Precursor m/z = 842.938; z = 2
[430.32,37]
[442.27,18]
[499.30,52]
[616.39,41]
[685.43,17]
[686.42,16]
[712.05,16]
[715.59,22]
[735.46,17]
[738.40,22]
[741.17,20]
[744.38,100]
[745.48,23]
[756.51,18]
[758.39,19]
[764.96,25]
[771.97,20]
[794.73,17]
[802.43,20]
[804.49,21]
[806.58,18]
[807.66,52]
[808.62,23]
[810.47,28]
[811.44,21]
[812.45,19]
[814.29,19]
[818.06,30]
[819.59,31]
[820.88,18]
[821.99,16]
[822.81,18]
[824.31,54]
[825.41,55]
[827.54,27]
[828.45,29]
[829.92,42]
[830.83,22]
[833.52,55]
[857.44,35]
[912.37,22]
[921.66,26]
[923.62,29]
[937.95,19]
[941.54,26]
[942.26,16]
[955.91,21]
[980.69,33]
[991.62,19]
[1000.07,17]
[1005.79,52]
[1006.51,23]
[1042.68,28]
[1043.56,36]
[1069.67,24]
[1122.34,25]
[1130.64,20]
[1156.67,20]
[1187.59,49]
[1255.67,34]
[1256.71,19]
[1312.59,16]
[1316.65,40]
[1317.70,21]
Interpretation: LAAIEGSWLGAWGPEK
Match probability: 99%
Formula: C79H117N19O22
Calculated monoisotopic mass: 1683.8621 Da
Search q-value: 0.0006
Taxon: Ceratopteris richardii
Residues whose order the peaks leave open: L1-A3, G10-A11, P14-K16
Annotated peaks: y4 (430.32), y5 (616.39), y7 (744.38), y8 (857.44), y9 (1043.56), y10 (1130.64), y11 (1187.59), y12 (1316.65), y13^2 (715.59), b8 (828.45), b9 (941.54), b11 (1069.67), b12 (1255.67), b13 (1312.59), b8-H2O (810.47), y7 M+1 (745.48), b12 M+1 (1256.71), y12 M+1 (1317.70)

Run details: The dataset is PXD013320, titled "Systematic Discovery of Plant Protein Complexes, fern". This one is from Ceratopteris richardii. Sample details: run type: fraction series; material: frond extract; extract: native extract, size exclusion chromatography. enzyme=trypsin. MS/MS acquired on Orbitrap Fusion. Fragments were measured at unit resolution, so match them within 0.5 m/z.